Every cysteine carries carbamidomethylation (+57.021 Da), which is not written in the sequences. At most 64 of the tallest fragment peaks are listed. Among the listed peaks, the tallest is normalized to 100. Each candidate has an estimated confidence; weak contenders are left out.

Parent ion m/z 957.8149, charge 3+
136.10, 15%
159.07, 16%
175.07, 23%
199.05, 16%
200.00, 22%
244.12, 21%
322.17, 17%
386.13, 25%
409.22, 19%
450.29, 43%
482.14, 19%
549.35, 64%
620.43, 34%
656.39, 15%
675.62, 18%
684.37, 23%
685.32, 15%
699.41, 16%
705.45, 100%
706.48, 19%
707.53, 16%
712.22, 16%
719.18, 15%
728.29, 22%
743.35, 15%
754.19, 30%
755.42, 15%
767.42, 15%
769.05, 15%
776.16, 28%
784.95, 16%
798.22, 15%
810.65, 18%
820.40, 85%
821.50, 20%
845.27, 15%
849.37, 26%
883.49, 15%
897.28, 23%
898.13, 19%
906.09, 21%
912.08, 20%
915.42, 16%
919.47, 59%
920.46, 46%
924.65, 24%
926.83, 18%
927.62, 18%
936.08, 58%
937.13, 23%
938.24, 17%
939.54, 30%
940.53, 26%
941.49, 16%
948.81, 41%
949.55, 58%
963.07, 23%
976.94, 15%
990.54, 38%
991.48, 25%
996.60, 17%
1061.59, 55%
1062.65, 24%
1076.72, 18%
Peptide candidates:
#1 TFHIGGAAQLNEQSNLEAAVDGVVQFR, probability 99%
Formula: C125H195N37O41; Matched intensity: 45%; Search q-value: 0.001; Protein: DNA-directed RNA polymerase subunit beta' (rpoC, A0ABU5LLQ8); Position in protein: 933-959; Observed mass: 2870.423 Da; Order not shown by the fragments: T1-H3, I4-Q9, N11-E12, Q13-N15, L16-E17, G22-V23
What each peak is:
  175.07 y(1)
  322.17 y(2)
  386.13 b(3)
  450.29 y(3)
  549.35 y(4)
  620.43 b(12)(2+)
  656.39 a(7)
  684.37 b(7) or b(13)(2+)
  705.45 y(6)
  706.48 y(6)+i
  784.95 b(15)(2+)
  820.40 y(7)
  821.50 y(7)+i
  883.49 b(9)
  906.09 b(17)(2+)
  919.47 y(8)
  976.94 b(19)(2+)
  990.54 y(9)
  991.48 y(9)+i
  996.60 b(10)
  1061.59 y(10)
  1062.65 y(10)+i

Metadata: The study covers Rhizobium sp. Leaf68 and Sphingomonas sp. Leaf257. The digesting enzyme was trypsin. The measurements used Orbitrap Fusion as the mass spectrometer and HCD for fragmentation. MS2 resolution: low (0.5 m/z tolerance).